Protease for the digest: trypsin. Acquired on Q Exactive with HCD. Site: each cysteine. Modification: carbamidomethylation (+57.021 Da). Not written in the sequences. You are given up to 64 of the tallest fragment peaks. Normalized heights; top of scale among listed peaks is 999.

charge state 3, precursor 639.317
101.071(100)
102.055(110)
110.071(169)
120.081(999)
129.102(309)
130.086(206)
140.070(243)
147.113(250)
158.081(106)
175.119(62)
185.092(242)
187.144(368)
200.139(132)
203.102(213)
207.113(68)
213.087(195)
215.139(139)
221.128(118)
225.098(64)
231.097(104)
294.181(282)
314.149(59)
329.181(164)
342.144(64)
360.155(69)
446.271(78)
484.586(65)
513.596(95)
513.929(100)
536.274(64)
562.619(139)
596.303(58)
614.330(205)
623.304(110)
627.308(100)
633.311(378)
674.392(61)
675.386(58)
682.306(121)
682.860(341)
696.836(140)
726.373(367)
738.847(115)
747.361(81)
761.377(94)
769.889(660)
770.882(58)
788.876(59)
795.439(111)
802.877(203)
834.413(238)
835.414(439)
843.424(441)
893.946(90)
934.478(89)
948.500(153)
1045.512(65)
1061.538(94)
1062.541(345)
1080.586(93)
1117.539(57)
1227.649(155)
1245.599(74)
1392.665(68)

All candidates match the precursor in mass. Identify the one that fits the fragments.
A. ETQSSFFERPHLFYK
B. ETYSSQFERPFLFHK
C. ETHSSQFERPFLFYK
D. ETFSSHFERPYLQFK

Candidate D: ETFSSHFERPYLQFK. Matches (b and y ions) = 4 for A, 4 for B, 4 for C and 12 for D.

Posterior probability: 99%
Explained peaks: 120.081 imm. F, 769.889 y(12)²⁺, 843.424 y(13)²⁺, 633.311 prec-H2O³⁺, 726.373 y(11)²⁺, 682.860 y(10)²⁺, 129.102 y(1)-H2O, 294.181 y(2), 147.113 y(1), 834.413 y(13)-H2O²⁺, 203.102 a(2), 130.086 y(1)-NH3, 614.330 y(9)²⁺, 802.877 b(13)-H2O²⁺, 213.087 b(2)-H2O, 110.071 imm. H, 1227.649 y(9), 562.619 y(13)³⁺, 682.306 b(11)-H2O²⁺, 738.847 b(12)-H2O²⁺, 795.439 y(6), 102.055 a(1), 231.097 b(2), 513.929 y(12)³⁺ iso1, 101.071 imm. Q, 513.596 y(12)³⁺, 761.377 y(12)-NH3²⁺, 1080.586 y(8), 893.946 y(14)²⁺, 360.155 b(3)-H2O, 225.098 internal-SH, 596.303 y(14)³⁺